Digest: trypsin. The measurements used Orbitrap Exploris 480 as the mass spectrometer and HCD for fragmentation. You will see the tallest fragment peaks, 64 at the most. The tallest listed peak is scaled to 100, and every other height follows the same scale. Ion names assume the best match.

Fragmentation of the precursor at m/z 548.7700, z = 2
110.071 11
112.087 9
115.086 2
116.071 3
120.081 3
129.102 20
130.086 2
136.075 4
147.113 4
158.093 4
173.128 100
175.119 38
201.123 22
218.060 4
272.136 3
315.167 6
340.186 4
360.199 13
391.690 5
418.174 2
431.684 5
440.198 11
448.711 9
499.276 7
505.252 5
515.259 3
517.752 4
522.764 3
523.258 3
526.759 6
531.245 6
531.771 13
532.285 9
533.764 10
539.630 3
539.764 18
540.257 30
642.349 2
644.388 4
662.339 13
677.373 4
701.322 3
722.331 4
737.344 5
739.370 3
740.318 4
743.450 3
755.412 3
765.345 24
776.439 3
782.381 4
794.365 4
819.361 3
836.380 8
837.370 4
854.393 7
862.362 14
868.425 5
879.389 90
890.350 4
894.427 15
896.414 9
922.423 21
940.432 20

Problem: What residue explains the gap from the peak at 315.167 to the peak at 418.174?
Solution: The gap amounts to 103.007; the matching residue is cysteine (C) at residue mass 103.009.

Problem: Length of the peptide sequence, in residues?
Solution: It has 9 residues.

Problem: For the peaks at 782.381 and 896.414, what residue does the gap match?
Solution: The residue matching the gap of 114.033 is asparagine (N), residue mass 114.043.

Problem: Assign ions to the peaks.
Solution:
  173.128 a2
  879.389 y7-NH3
  175.119 y1
  540.257 precursor-NH3++
  765.345 y6-NH3
  201.123 b2
  922.423 b8
  539.764 precursor-H2O++
  894.427 a8
  360.199 y3
  662.339 y5-NH3
  440.198 y7-NH3++
  448.711 y7++
  112.087 immonium R-NH3
  896.414 y7
  499.276 y4-NH3
  315.167 b3
  737.344 b6
  391.690 y6++
  505.252 y8++
  136.075 immonium Y
  218.060 int(NC)
  340.186 y5++
  158.093 y1-NH3
  782.381 y6
  794.365 b7
  418.174 b4

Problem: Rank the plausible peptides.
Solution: SINCYRGQR [99%]

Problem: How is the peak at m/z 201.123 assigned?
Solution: Ion: b2. m/z: 201.123. Corresponds to the first 2 residues (SI), charge 1+.